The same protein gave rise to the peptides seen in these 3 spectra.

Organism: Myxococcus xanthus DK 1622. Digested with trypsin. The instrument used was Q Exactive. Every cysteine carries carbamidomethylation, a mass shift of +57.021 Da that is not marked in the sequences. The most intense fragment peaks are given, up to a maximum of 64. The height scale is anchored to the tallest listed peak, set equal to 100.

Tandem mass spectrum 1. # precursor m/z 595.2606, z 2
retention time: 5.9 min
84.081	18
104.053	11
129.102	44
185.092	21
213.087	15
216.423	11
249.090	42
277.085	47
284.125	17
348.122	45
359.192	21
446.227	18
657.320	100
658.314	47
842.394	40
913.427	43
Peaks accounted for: y3 +PDK 359.192; y4 +S 446.227; y6 +PN 657.320; y8 +GQ 842.394; y9 +A 913.427; b2 +M(ox)E 277.085; b3 +A 348.122; y1-H2O 129.102; b2-CH4SO 213.087; b3-CH4SO 284.125; a2 249.090; internal SP 185.092; K-NH3 immonium 84.081; M immonium 104.053
Top candidate: M(ox)EAGQPNSPDK [0.99]

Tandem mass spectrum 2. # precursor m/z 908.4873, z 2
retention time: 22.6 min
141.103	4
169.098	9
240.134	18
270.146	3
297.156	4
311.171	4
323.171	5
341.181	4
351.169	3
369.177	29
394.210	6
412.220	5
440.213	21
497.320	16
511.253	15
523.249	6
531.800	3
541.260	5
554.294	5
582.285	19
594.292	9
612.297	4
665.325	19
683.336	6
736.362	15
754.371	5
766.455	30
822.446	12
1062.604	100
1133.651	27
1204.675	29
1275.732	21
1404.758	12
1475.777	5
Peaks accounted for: y4 497.320; y7 +PAT 766.455; y10 +PAQ 1062.604; y10 2+ 531.800; y11 +A 1133.651; y12 +A 1204.675; y13 +A 1275.732; y14 +E 1404.758; y15 +A 1475.777; y17 2+ +PA 822.446; b3 +TAP 270.146; b4 +A 341.181; b5 +A 412.220; b6 +E 541.260; b7 +A 612.297; b8 +A 683.336; b9 +A 754.371; b4-H2O 323.171; b5-H2O 394.210; b6-H2O 523.249; b7-H2O 594.292; b8-H2O 665.325; b9-H2O 736.362; internal AP-CO 141.103; internal AP 169.098; internal APA 240.134; internal PAQ 297.156; internal APAA 311.171; internal PAAE 369.177; internal PAAEA 440.213; internal PAAEAA 511.253
Top candidate: TAPAAEAAAPAQPATPRPK [0.99]

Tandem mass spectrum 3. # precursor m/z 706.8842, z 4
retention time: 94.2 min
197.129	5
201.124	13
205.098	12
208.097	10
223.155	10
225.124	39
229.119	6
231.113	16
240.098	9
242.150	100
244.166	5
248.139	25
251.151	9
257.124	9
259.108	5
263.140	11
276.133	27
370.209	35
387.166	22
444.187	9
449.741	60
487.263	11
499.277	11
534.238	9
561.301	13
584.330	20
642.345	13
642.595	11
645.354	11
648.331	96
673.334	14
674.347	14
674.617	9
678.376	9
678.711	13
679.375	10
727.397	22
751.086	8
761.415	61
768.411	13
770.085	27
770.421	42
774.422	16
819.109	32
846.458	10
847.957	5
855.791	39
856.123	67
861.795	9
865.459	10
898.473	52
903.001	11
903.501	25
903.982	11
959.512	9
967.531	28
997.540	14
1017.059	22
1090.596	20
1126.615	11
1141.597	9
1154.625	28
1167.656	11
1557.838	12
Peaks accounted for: y5 561.301; y6 +S 648.331; y7 +I 761.415; y8 +H 898.473; y8 2+ 449.741; y9 +V 997.540; y9 2+ 499.277; y11 +GL 1167.656; y11 2+ 584.330; y15 2+ 768.411; y16 2+ +R 846.458; y17 2+ +L 903.001; y18 2+ +E 967.531; y19 2+ +V 1017.059; y19 3+ 678.376; y20 2+ +F 1090.596; y20 3+ 727.397; y21 3+ +A 751.086; y22 2+ +G 1154.625; y22 3+ 770.085; y23 3+ +F 819.109; y24 3+ +Q 861.795; b2 +LQ 242.150; b3 +Q 370.209; b11 2+ 645.354; b2-NH3 225.124; internal IS 201.124; internal FG 205.098; internal HI-CO 223.155; internal VE 229.119; internal QF-CO 248.139; internal HI 251.151; internal QQ 257.124; internal QF 276.133; y19 3+ isotope 678.711; y22 3+ isotope 770.421
Top candidate: LQQFGAFVELRPGVDGLVHISALSDR [0.99]

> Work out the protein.
Ribosomal protein S1 family protein (MXAN_3559, Q1D6H1).

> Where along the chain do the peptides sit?
MEAGQPNSPDK (300-310), LQQFGAFVELRPGVDGLVHISALSDR (349-374), TAPAAEAAAPAQPATPRPK (421-439).

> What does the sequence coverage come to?
The coverage comes to 56 of 548 residues, or 10%.